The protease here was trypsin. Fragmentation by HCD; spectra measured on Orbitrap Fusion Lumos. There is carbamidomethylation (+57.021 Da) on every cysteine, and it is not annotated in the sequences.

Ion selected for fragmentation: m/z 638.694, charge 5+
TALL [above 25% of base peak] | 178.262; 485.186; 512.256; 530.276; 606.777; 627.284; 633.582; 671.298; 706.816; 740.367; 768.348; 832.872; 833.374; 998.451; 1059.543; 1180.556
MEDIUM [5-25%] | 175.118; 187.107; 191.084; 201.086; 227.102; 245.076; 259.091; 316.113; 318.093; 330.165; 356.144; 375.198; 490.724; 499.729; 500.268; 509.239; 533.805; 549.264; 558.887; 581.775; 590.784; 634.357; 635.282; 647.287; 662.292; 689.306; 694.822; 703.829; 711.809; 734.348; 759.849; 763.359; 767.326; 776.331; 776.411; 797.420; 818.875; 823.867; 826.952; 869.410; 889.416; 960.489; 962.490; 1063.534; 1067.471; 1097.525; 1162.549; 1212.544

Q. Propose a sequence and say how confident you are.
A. EAGHGTQKEEIPEEELAEDVEEIDHAER
Estimated confidence: near certain, 99%

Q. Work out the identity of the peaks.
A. [(175.118, "y(1)"), (375.198, "y(3)"), (512.256, "y(4)"), (627.284, "y(5)"), (740.367, "y(6)"), (869.410, "y(7)"), (998.451, "y(8)"), (499.729, "y(8)++"), (1097.525, "y(9)"), (549.264, "y(9)++"), (1212.544, "y(10)"), (606.777, "y(10)++"), (671.298, "y(11)++"), (706.816, "y(12)++"), (763.359, "y(13)++"), (509.239, "y(13)+++"), (201.086, "b(2)"), (1067.471, "b(10)"), (1180.556, "b(11)"), (590.784, "b(11)++"), (703.829, "b(13)++"), (768.348, "b(14)++"), (832.872, "b(15)++"), (889.416, "b(16)++"), (490.724, "y(8)-H2O++"), (662.292, "y(11)-H2O++"), (818.875, "y(14)-H2O++"), (1162.549, "b(11)-H2O"), (581.775, "b(11)-H2O++"), (694.822, "b(13)-H2O++"), (823.867, "b(15)-H2O++"), (635.282, "p-NH3^5"), (227.102, "internal PE"), (245.076, "internal ED"), (259.091, "internal EE"), (316.113, "internal AED"), (356.144, "internal PEE"), (485.186, "internal PEEE"), (500.268, "internal KEEI"), (833.374, "b(15)++ 13C")]

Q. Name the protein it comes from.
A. Calcium-transporting ATPase (ATP2B1, A0A2I3NF68, Papio anubis), residues 1071 to 1098.

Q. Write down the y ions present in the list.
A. y1, y3, y4, y5, y6, y7, y8, y9, y10, y11, y12 and y13.